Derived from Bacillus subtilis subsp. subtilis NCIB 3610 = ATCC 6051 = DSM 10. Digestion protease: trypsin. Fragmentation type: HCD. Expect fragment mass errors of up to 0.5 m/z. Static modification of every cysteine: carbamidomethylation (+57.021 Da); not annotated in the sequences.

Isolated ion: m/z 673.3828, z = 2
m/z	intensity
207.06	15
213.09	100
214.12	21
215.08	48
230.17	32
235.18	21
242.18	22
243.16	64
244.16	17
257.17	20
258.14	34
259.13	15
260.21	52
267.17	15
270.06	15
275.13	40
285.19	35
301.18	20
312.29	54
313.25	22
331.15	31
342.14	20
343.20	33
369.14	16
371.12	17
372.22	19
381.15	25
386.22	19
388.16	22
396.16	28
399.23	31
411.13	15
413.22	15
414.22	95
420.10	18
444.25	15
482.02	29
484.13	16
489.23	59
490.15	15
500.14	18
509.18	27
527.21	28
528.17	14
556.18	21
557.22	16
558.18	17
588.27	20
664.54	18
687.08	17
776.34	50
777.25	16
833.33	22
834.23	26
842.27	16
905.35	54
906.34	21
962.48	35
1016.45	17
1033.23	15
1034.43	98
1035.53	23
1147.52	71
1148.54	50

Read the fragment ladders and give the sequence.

The precursor ion at m/z 673.3828 carries charge 2+, so its neutral mass is 1344.751 Da.

From a start of water plus a proton (19.018), the y ions read from the C-terminal end:
y2 275.13: +256.11 = a gap consistent with K/Q + K/Q
y3 388.16: +113.03 = L/I
y4 489.23: +101.07 = T
y5 588.27: +99.04 = V
y7 776.34: +188.07 = maybe G + M, or S + T; order not shown
y8 905.35: +129.01 = E
y9 1034.43: +129.08 = E
y10 1147.52: +113.09 = L/I
Remaining mass between the last y ion and MH+: 198.24 = maybe P + T, or V + V; order not shown

Putting the steps together: [gap 198.24]LEE[gap 188.07]VTL[gap 256.11]. This is not a full sequence. Read L as L or I.

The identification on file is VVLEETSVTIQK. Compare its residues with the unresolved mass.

The gap of 198.24 is VV, calculated 198.137.
The gap of 188.07 is TS, calculated 188.080.
The gap of 256.11 is QK, calculated 256.154.
The peptide's calculated mass is 1344.750 Da.

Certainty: 0.99
Annotated peaks: 257.17 (y2-H2O); 275.13 (y2); 312.29 (b3); 371.12 (y3-NH3); 388.16 (y3); 413.22 (a4); 489.23 (y4); 490.15 (y4 M+1); 588.27 (y5); 664.54 (parent-H2O++); 776.34 (y7); 777.25 (y7 M+1); 905.35 (y8); 906.34 (y8 M+1); 1016.45 (y9-H2O); 1034.43 (y9); 1035.53 (y9 M+1); 1147.52 (y10); 1148.54 (y10 M+1)